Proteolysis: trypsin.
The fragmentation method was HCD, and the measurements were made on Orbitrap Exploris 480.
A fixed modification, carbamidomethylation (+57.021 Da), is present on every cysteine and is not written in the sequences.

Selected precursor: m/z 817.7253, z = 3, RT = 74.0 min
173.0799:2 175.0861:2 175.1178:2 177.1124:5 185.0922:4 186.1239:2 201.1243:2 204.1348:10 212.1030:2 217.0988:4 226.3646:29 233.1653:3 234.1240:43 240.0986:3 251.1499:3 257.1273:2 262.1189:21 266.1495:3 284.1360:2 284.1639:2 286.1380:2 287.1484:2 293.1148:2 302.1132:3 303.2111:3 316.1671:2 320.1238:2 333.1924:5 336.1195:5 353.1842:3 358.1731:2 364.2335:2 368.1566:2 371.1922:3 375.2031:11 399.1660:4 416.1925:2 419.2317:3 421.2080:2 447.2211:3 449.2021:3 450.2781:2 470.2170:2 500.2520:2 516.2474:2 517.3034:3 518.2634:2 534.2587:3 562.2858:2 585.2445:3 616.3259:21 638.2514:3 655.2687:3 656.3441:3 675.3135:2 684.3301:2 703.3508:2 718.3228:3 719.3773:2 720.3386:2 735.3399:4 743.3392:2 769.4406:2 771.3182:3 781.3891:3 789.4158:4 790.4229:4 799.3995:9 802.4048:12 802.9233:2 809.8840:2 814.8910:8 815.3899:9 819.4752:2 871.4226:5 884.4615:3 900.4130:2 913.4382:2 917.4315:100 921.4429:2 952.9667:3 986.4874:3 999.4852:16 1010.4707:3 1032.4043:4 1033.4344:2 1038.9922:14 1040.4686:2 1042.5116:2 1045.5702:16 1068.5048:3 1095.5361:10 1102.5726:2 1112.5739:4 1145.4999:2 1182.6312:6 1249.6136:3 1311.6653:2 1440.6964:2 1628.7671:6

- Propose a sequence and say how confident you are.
  NFIGDYIGMEEHPELQQFVGK (0.99)

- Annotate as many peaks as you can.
  204.1348 (y2), 450.2781 (y4), 819.4752 (y7), 1045.5702 (y9), 1182.6312 (y10), 1311.6653 (y11), 656.3441 (y11(2+)), 1628.7671 (y14), 814.8910 (y14(2+)), 952.9667 (y16(2+)), 1010.4707 (y17(2+)), 1038.9922 (y18(2+)), 1095.5361 (y19(2+)), 262.1189 (b2), 375.2031 (b3), 186.1239 (y2-H2O), 358.1731 (b3-NH3), 234.1240 (a2), 286.1380 (int(IGD)), 336.1195 (int(GDY)), 353.1842 (int(ELQ-H2O)), 371.1922 (int(ELQ)), 449.2021 (int(IGDY)), 815.3899 (y14(2+) isotope)